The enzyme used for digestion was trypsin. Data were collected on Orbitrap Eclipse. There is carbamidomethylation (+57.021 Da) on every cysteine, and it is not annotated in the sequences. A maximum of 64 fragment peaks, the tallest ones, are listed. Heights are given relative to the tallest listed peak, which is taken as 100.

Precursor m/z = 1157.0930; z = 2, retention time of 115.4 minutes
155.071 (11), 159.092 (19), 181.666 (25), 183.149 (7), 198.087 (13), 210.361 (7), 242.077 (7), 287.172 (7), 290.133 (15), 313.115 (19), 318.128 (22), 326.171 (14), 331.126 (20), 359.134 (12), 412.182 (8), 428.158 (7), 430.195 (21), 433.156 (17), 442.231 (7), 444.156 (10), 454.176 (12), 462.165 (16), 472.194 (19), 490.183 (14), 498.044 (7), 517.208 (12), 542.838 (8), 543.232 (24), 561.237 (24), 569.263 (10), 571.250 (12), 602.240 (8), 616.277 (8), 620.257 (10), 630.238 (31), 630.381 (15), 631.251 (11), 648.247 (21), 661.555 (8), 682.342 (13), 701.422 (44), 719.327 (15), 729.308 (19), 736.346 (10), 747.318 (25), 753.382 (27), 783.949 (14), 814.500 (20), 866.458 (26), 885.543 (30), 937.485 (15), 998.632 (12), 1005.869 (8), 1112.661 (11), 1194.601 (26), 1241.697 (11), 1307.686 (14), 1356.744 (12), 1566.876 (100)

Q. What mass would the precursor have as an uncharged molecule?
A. Applying (m/z − 1.00728) × 2 yields 2312.171 Da.

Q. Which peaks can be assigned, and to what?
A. 630.381 -> y5+, 701.422 -> y6+, 814.500 -> y7+, 885.543 -> y8+, 998.632 -> y9+, 1112.661 -> y10+, 1241.697 -> y11+, 1356.744 -> y12+, 1566.876 -> y14+, 783.949 -> y14++, 318.128 -> b2+, 433.156 -> b3+, 490.183 -> b4+, 648.247 -> b6+, 747.318 -> b7+, 630.238 -> b6-H2O+, 729.308 -> b7-H2O+, 290.133 -> a2+, 326.171 -> int PID, 331.126 -> int DGSA, 359.134 -> int WDG, 442.231 -> int IAQE, 569.263 -> int PIDEN, 682.342 -> int PIDENL, 159.092 -> imm(W)

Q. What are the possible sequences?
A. MWDGSAVPIDENLAIAQELLK
P(correct): 0.99

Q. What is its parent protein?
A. Fructose-bisphosphate aldolase (fba, P9WQA3), residues 129 to 149.

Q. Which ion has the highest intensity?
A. The peak at m/z 1566.876 comes from y14+, that is, the last 14 residues (PIDENLAIAQELLK), charge 1+.